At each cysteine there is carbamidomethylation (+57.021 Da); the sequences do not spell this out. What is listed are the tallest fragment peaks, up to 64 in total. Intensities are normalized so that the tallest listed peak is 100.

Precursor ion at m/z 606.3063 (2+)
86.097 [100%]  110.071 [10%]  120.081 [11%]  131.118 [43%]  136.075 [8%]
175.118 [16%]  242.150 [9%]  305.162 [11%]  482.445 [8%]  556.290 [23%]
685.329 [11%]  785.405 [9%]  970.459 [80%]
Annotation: 86.10 is imm L/I, 120.08 is imm F, 136.08 is imm Y, 175.12 is y1, 242.15 is b2, 305.16 is y2-NH3, 556.29 is y4, 685.33 is y5, 970.46 is y8
Candidates, best first:
1. LQGEVEAYFR	90%
Mass error: -0.2 ppm
Backbone bonds with an ion: 4 of 9
Taxon: Caulobacter vibrioides
Order not shown by the fragments: L1-Q2, G3-V5, A7-F9

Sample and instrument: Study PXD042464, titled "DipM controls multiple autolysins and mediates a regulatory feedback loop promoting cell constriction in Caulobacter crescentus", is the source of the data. Sample source (organism): Caulobacter vibrioides. Conditions of this sample: strain: NA1000 derivative; material: cells; extract: anti-FLAG co-immunoprecipitation after formaldehyde crosslinking. Proteolytic enzyme: trypsin. Instrument: Q Exactive Plus; fragmentation: HCD.